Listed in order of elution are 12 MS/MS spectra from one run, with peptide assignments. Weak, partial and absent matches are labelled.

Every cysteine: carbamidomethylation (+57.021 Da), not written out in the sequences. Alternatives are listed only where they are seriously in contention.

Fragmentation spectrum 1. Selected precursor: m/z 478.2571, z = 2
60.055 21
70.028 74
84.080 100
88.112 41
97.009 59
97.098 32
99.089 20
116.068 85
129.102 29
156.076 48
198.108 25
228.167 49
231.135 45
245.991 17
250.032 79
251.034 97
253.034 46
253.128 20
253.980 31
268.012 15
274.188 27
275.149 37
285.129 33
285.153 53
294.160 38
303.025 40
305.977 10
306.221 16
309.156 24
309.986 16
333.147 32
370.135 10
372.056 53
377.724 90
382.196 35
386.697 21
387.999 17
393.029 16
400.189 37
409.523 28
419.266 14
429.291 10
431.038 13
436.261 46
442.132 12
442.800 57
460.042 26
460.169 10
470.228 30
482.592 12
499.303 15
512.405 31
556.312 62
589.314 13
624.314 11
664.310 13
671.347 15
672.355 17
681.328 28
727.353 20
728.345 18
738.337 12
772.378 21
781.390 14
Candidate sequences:
* GRADGPQVR, 90%
Calculated monoisotopic mass: 954.4995 Da | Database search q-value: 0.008 | Order not fixed by the main ion series: G1-A3, P6-Q7
Fragment assignments: 274.188 y2, 333.147 b7-NH3++, 382.196 b8-H2O++, 400.189 b4, 499.303 y4, 556.312 y5, 664.310 b7-H2O, 671.347 y6, 781.390 b8

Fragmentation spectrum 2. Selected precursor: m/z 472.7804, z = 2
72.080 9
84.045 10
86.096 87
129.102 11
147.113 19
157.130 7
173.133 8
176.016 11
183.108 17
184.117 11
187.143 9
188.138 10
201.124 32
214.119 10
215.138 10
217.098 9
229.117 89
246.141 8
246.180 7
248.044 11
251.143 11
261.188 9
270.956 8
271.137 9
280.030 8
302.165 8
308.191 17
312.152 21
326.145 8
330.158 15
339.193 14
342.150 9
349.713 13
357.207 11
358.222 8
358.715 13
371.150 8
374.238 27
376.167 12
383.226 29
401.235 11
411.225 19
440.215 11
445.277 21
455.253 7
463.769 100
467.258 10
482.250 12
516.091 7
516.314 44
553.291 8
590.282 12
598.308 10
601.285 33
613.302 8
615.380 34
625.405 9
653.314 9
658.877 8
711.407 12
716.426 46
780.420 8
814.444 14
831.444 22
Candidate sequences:
* LDTVAAQVK, 90%
Calculated monoisotopic mass: 943.5338 Da | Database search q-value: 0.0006 | Order not fixed by the main ion series: none
Fragment assignments: 72.080 imm(V), 84.045 imm(Q-NH3), 86.096 imm(L/I), 129.102 y1-H2O, 147.113 y1, 201.124 a2, 229.117 b2, 246.180 y2, 271.137 int(AAQ), 302.165 a3, 308.191 y6++, 312.152 b3-H2O, 349.713 y7-H2O++, 357.207 y3-NH3, 358.715 y7++, 374.238 y3, 411.225 b4-H2O, 445.277 y4, 463.769 prec-H2O++, 516.314 y5, 553.291 b6-H2O, 615.380 y6, 716.426 y7, 780.420 b8-H2O, 814.444 y8-NH3, 831.444 y8

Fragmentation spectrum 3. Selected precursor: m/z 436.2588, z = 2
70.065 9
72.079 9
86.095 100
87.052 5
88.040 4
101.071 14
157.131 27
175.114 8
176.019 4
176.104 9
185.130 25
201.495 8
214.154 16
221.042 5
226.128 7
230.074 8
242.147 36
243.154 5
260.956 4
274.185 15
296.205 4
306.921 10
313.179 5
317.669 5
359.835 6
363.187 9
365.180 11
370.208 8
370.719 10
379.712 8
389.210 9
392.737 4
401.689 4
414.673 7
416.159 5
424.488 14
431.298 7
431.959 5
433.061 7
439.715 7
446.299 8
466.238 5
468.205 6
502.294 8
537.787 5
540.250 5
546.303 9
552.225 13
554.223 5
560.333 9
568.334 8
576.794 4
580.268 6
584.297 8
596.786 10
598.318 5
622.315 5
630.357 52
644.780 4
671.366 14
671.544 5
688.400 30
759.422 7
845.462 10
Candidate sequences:
* LQQLDVR, 90%
Calculated monoisotopic mass: 870.4923 Da | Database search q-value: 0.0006 | Order not fixed by the main ion series: V6-R7
Fragment assignments: 72.079 imm(V), 86.095 imm(L/I), 101.071 imm(Q), 214.154 a2, 242.147 b2, 274.185 y2, 370.208 b3, 379.712 y6++, 389.210 y3, 502.294 y4, 598.318 b5, 630.357 y5

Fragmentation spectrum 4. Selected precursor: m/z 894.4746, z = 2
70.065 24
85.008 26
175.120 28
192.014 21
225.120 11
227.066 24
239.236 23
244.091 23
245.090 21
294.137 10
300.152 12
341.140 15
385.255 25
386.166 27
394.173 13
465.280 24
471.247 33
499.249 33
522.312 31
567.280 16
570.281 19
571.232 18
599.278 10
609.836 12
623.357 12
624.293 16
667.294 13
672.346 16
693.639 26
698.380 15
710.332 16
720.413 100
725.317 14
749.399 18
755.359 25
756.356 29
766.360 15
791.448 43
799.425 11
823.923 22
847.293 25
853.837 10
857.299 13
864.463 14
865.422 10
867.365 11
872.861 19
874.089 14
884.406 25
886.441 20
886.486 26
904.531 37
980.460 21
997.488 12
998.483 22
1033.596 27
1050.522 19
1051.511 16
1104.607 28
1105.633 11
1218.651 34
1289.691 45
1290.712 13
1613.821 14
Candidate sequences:
* AAQDIANAELAPTHPIR, 99%
Calculated monoisotopic mass: 1786.9326 Da | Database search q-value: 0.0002 | Order not fixed by the main ion series: A1-D4, P15-I16
Fragment assignments: 70.065 imm(P), 175.120 y1, 244.091 int(QD), 300.152 int(DIA), 385.255 y3, 386.166 b4, 499.249 b5, 522.312 y4, 570.281 b6, 609.836 y11++, 623.357 y5, 667.294 b7-NH3, 720.413 y6, 755.359 b8, 791.448 y7, 884.406 b9, 904.531 y8, 980.460 b10-NH3, 997.488 b10, 1050.522 b11-H2O, 1051.511 b11-NH3, 1104.607 y10, 1218.651 y11, 1289.691 y12, 1613.821 b16

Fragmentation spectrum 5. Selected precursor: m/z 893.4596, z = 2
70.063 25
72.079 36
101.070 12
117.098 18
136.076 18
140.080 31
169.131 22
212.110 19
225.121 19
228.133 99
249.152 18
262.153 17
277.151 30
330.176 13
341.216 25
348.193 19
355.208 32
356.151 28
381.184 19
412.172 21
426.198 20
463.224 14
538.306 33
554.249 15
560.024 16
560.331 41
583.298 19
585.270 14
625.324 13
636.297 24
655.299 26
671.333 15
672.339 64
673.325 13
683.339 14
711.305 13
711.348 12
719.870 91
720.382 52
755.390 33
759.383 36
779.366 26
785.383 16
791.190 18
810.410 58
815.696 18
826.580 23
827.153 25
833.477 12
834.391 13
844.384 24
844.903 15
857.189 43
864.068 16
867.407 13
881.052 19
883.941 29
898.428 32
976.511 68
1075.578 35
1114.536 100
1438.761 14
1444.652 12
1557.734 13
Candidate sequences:
* YIAPEHVPVQYGGLSR, 90%
Calculated monoisotopic mass: 1784.9210 Da | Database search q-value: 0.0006 | Order not fixed by the main ion series: Y1-I2, E5-H6, P8-L14, S15-R16
Fragment assignments: 70.063 imm(P), 72.079 imm(V), 101.070 imm(Q), 136.076 imm(Y), 228.133 int(GGL), 262.153 y2, 277.151 b2, 330.176 b3-H2O, 348.193 b3, 463.224 int(PEHV), 538.306 y10++, 671.333 y12++, 711.348 b6, 719.870 y13++, 755.390 y14++, 810.410 b7, 976.511 y9, 1075.578 y10, 1438.761 y13

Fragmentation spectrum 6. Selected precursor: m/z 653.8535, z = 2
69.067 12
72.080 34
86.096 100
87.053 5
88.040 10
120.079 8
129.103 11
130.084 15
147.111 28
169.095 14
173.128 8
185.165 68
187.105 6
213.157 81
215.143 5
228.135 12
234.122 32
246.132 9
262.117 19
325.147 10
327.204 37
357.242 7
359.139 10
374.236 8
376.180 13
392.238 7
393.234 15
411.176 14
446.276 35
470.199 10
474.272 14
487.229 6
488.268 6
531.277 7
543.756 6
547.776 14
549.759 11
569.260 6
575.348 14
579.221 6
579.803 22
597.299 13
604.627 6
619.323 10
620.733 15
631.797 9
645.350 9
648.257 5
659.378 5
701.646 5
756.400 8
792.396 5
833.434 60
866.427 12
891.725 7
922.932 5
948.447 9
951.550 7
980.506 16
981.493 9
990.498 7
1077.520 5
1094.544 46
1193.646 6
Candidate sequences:
* IVNFGSDTVNLK, 90%
Calculated monoisotopic mass: 1305.6929 Da | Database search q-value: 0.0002 | Order not fixed by the main ion series: I1-V2, G5-V9, N10-L11
Fragment assignments: 72.080 imm(V), 86.096 imm(L/I), 88.040 imm(D), 120.079 imm(F), 129.103 y1-H2O, 147.111 y1, 185.165 a2, 213.157 b2, 228.135 int(NL), 234.122 int(NF-CO), 262.117 int(NF), 327.204 b3, 374.236 y3, 446.276 a4, 474.272 b4, 547.776 y10++, 645.350 prec-NH3++, 833.434 y8, 980.506 y9, 1077.520 y10-NH3, 1094.544 y10

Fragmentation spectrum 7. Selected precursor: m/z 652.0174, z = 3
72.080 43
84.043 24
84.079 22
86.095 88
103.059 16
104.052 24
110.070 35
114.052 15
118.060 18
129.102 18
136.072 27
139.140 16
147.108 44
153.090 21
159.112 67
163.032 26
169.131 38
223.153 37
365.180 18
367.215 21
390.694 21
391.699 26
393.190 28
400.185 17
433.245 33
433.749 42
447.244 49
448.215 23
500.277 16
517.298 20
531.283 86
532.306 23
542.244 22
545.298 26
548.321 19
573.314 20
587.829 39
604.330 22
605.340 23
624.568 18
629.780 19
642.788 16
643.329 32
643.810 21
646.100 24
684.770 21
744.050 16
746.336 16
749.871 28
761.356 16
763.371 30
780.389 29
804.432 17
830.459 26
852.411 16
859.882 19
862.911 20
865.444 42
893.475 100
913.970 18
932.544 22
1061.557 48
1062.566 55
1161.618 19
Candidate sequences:
* KGGTEHLGLPVFNSVAEAK, 90%
Calculated monoisotopic mass: 1953.0320 Da | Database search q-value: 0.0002 | Order not fixed by the main ion series: K1-G8, P10-V11, F12-N13, V15-A16, E17-K19
Fragment assignments: 72.080 imm(V), 84.043 imm(E-H2O), 84.079 imm(K-NH3), 86.095 imm(L/I), 110.070 imm(H), 129.102 y1-H2O, 447.244 b9++, 448.215 int(VFNS), 500.277 y5-NH3, 517.298 y5, 531.283 y10++, 545.298 b11++, 587.829 y11++, 604.330 y6, 763.371 b8-NH3, 780.389 b8, 804.432 b16++, 865.444 y8, 893.475 b9, 1061.557 y10, 1062.566 y10 isotope

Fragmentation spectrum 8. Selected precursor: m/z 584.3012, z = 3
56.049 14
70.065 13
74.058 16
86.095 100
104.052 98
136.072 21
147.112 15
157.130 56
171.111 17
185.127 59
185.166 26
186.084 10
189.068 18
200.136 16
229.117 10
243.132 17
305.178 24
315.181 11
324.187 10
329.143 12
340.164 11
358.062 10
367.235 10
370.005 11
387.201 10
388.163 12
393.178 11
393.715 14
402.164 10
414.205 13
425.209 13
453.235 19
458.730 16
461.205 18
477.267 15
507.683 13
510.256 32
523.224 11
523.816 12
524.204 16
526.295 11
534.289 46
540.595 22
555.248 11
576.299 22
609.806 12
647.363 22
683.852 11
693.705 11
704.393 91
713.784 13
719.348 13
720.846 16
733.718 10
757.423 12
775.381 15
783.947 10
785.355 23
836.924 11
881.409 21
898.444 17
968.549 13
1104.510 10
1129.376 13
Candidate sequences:
* AIMANAGSSLMGIGTATGK, 90%
Calculated monoisotopic mass: 1749.8753 Da | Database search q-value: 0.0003 | Order not fixed by the main ion series: A1-I2, M3-A4, N5-M11, T15-A16, T17-G18
Fragment assignments: 86.095 imm(L/I), 104.052 imm(M), 147.112 y1, 157.130 a2, 171.111 int(GI), 185.127 b2, 186.084 int(AN), 189.068 int(MG), 305.178 y3, 315.181 y7-H2O++, 324.187 y7++, 387.201 b4, 388.163 int(MANA), 477.267 y5, 534.289 y6, 555.248 b6-NH3, 647.363 y7, 704.393 y8, 775.381 y17-NH3++, 785.355 b9-H2O, 898.444 b10-H2O, 1104.510 b12

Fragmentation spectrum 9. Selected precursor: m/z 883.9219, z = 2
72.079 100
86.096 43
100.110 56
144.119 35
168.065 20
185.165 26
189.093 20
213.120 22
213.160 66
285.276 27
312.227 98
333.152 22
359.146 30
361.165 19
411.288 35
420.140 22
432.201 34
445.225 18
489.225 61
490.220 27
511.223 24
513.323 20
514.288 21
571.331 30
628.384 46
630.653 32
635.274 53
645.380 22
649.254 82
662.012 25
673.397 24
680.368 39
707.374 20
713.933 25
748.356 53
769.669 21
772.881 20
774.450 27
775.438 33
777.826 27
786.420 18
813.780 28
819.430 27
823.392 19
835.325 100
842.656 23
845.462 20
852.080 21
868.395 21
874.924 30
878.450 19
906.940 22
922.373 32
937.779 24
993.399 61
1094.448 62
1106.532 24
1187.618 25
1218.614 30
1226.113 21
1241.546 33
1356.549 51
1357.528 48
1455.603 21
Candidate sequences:
* LVVVDFTASWCGPCR, 99%
Calculated monoisotopic mass: 1765.8280 Da | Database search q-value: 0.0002 | Order not fixed by the main ion series: L1-V2, D5-F6, P13-R15
Fragment assignments: 72.079 imm(V), 86.096 imm(L/I), 185.165 a2, 213.160 b2, 312.227 b3, 432.201 y3, 489.225 y4, 649.254 y5, 673.397 b6, 774.450 b7, 835.325 y6, 845.462 b8, 874.924 prec-H2O++, 922.373 y7, 993.399 y8, 1094.448 y9, 1356.549 y11, 1455.603 y12

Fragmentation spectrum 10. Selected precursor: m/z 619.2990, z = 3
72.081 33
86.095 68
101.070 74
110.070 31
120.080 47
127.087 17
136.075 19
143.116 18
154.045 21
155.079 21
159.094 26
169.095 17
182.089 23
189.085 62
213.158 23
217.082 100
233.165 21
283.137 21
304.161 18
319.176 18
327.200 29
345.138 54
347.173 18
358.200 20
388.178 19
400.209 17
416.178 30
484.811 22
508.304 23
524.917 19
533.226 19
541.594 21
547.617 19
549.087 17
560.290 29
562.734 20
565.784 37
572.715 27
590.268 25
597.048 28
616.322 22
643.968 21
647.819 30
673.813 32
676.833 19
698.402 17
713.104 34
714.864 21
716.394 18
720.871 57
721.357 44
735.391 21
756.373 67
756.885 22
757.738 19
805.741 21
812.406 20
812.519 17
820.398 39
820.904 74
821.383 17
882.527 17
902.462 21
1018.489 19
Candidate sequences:
* SEQAFYLDWAVHSFR, 90%
Calculated monoisotopic mass: 1854.8689 Da | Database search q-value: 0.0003 | Order not fixed by the main ion series: S1-E2, F5-Y6, L7-D8, A10-R15
Fragment assignments: 72.081 imm(V), 86.095 imm(L/I), 101.070 imm(Q), 110.070 imm(H), 120.080 imm(F), 136.075 imm(Y), 159.094 imm(W), 189.085 a2, 217.082 b2, 345.138 b3, 347.173 int(QAF), 416.178 b4, 565.784 y9++, 716.394 y6, 756.373 y12++, 820.398 y13++, 820.904 y13++ isotope, 821.383 b7-H2O, 902.462 y7

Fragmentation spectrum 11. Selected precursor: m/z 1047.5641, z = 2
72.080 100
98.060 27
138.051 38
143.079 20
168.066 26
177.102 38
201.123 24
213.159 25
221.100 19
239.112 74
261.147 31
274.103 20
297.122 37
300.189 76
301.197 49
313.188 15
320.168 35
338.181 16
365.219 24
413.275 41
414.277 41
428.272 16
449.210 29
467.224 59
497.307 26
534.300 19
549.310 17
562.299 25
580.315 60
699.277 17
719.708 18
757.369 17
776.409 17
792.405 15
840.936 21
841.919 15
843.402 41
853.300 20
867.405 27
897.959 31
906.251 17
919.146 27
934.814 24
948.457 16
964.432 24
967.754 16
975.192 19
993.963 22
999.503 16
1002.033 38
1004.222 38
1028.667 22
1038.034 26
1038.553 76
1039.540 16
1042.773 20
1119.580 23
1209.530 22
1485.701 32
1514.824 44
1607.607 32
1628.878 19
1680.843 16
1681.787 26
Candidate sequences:
* HTVEIPVSESSILVWEIR, 60%
* another sequence or form, 40%
Fragment assignments: 72.080 imm(V), 221.100 b2-H2O, 239.112 b2, 320.168 b3-H2O, 338.181 b3, 413.275 int(SILV), 449.210 b4-H2O, 467.224 b4, 562.299 b5-H2O, 580.315 b5, 1038.553 prec-H2O++, 1514.824 y13

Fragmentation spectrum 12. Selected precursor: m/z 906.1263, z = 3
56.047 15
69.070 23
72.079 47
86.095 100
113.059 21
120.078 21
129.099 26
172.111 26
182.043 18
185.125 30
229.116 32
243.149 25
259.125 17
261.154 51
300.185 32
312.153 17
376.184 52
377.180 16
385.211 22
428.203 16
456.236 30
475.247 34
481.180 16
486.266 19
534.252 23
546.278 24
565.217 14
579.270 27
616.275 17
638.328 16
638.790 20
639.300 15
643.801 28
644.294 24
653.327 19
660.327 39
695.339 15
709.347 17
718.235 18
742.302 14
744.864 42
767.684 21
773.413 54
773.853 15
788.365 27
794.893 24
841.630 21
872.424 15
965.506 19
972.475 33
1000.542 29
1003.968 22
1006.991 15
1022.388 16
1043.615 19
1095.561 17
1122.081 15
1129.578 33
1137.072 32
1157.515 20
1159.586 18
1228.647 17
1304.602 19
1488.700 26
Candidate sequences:
* VADLGCATGPNTFLAVENIINAVDNK, 99%
Calculated monoisotopic mass: 2715.3538 Da | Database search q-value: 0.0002 | Order not fixed by the main ion series: V1-L4, A7-T8, G9-T12, L14-A15, N18-I19, N25-K26
Fragment assignments: 72.079 imm(V), 86.095 imm(L/I), 120.078 imm(F), 185.125 int(LA), 229.116 int(DL), 261.154 y2, 376.184 y3, 456.236 b5, 475.247 y4, 546.278 y5, 616.275 b6, 660.327 y6, 773.413 y7, 788.365 b8, 1000.542 y9, 1122.081 y21-H2O++, 1129.578 y10, 1157.515 b12, 1159.586 y22++, 1228.647 y11, 1304.602 b13, 1488.700 b15

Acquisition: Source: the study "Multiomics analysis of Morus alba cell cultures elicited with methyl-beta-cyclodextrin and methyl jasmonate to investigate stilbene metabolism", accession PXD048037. Organism: Morus alba. Lyophilized cells washed, phenol protein extraction, methanol/ammonium acetate precipitation, trypsin digestion, C18 cleanup; Agilent 1290 UHPLC with AdvanceBio Peptide mapping column, 3-40% ACN gradient, 6550 iFunnel Q-TOF, Auto MS/MS top 20, label-free. Sample details: material: suspension culture cells; extract: total protein, phenol extraction, tryptic digest. Proteins were proteolysed with trypsin. For these measurements the instrument was 6550 iFunnel Q-TOF LC/MS and fragmentation was done by CID.